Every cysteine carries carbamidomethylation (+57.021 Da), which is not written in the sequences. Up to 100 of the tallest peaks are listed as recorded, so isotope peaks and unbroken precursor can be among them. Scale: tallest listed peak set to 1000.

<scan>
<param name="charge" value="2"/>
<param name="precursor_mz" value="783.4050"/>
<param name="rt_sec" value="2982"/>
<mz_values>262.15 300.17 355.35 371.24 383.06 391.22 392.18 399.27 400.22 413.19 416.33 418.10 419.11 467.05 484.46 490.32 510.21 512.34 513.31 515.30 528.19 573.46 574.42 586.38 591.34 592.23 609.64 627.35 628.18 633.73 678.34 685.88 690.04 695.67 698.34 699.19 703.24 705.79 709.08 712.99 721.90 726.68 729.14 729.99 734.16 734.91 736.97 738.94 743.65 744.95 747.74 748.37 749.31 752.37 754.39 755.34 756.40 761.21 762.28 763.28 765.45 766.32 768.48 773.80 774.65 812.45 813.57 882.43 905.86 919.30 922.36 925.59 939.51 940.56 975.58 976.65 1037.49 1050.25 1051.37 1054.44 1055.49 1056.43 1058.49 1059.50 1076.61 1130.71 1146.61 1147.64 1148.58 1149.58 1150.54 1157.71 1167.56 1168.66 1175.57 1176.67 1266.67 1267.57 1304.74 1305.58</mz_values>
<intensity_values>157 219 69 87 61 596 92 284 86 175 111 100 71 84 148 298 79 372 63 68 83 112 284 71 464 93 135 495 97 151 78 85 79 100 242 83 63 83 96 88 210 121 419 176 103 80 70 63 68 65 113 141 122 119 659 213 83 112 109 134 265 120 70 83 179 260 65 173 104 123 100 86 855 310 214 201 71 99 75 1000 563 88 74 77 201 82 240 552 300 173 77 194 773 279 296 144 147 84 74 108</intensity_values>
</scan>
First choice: VAEVLDGQYTVESR
Probability correct: 99%
Lower-ranked matches: -
Mods: none; Formula: C67H108N18O25; Matched intensity: 56%; Bonds covered: 11 of 13; Neutral mass: 1564.795 Da; Order not shown by the fragments: V1-A2, S13-R14
Annotated peaks:
262.15,y2
300.17,b3
371.24,a4
391.22,y3
392.18,y3 M+1
399.27,b4
400.22,b4 M+1
490.32,y4
512.34,b5
513.31,b5 M+1
591.34,y5
592.23,y5 M+1
627.35,b6
628.18,b6 M+1
698.34,y12^2
754.39,y6
755.34,y6 M+1
774.65,precursor-H2O^2
812.45,b8
813.57,b8 M+1
882.43,y7
939.51,y8
940.56,y8 M+1
975.58,b9
1037.49,y9-NH3
1054.44,y9
1055.49,y9 M+1
1058.49,b10-H2O
1059.50,b10-NH3
1076.61,b10
1167.56,y10
1168.66,y10 M+1
1175.57,b11
1176.67,b11 M+1
1266.67,y11
1267.57,y11 M+1
1304.74,b12

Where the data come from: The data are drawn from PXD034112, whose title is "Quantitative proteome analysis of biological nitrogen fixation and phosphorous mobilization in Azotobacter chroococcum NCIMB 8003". Label-free quantitative proteomics of the free-living diazotroph Azotobacter chroococcum grown under nitrogen-fixing (diazotrophic) and/or phosphorus-mobilizing conditions. Cells were sampled at matched growth and consumption rates to compare proteome changes between conditions. The dataset was later reanalysed to test how statistical methods affect functional enrichment. Conditions of this sample: organism: Azotobacter chroococcum; strain: NCIMB 8003; material: cells. The sample was digested using trypsin. Measured on Orbitrap Fusion (CID). The fragment scans are low resolution (about ±0.5 m/z).